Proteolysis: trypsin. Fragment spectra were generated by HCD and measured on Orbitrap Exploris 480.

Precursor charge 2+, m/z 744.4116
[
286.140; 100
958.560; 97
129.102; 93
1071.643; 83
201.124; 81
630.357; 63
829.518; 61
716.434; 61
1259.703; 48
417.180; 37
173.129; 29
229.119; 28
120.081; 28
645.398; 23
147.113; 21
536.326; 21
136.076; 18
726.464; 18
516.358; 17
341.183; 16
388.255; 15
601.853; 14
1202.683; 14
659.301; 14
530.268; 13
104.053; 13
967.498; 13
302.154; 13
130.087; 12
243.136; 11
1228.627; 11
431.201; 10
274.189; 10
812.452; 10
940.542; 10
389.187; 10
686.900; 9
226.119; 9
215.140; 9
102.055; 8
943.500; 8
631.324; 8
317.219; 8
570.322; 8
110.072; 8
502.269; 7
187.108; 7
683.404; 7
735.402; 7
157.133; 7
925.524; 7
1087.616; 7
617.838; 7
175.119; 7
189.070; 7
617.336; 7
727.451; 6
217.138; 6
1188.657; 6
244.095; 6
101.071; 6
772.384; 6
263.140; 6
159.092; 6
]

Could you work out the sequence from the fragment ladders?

The precursor has m/z 744.4116 and charge 2+, which gives a neutral mass of 1486.809 Da.

Take water plus a proton (19.018) as the start and read the y series from the C-terminus:
y1 147.113: +128.095 = K
y3 317.219: +170.106 = maybe A + V, or G + L/I; order not shown
y4 388.255: +71.036 = A
y5 516.358: +128.103 = K
y6 645.398: +129.040 = E
y7 716.434: +71.036 = A
y8 829.518: +113.084 = L/I
y9 958.560: +129.042 = E
y10 1071.643: +113.083 = L/I
y11 1202.683: +131.040 = M
y12 1259.703: +57.020 = G
Subtract the last y ion from the whole peptide (MH+): 228.11 = maybe D + L/I, or E + V, or M + P; order not shown

The b series is read from the N-terminus and starts from a proton (1.007):
b2 229.119: +228.112 = maybe D + L/I, or E + V, or M + P; order not shown
b3 286.140: +57.021 = G
b4 417.180: +131.040 = M
b5 530.268: +113.088 = L/I
b6 659.301: +129.033 = E
b7 772.384: +113.083 = L/I
b(n) 1228.627: +456.243 = a gap, left open
Mass difference, last b ion to MH+ minus H2O: 241.18 = maybe K + L/I; order not shown

Across the two ladders, b 1228.627 to the complement of y 317.219: 57.02 = G
Across the two ladders, b 1228.627 to the complement of y 147.113: 113.08 = L/I

From these steps alone: {228.112}GMLELAEKAGLK. Mass does not tell L from I, so L stands for either.

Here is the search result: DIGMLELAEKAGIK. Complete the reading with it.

The gap of 228.112 is DI, calculated 228.111.
The peptide's calculated mass is 1486.807 Da.

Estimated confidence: 0.99
Annotation:
102.055: imm(E)
104.053: imm(M)
129.102: y1-H2O
130.087: y1-NH3
147.113: y1
189.070: int(GM)
201.124: a2
215.140: int(LE-CO)
229.119: b2
243.136: int(LE)
286.140: b3
302.154: int(IGM)
317.219: y3
388.255: y4
389.187: a4
417.180: b4
502.269: a5
516.358: y5
530.268: b5
536.326: y10^2+
601.853: y11^2+
630.357: y12^2+
645.398: y6
659.301: b6
686.900: y13^2+
716.434: y7
735.402: precursor-H2O^2+
772.384: b7
829.518: y8
940.542: y9-H2O
958.560: y9
1071.643: y10
1202.683: y11
1228.627: b12
1259.703: y12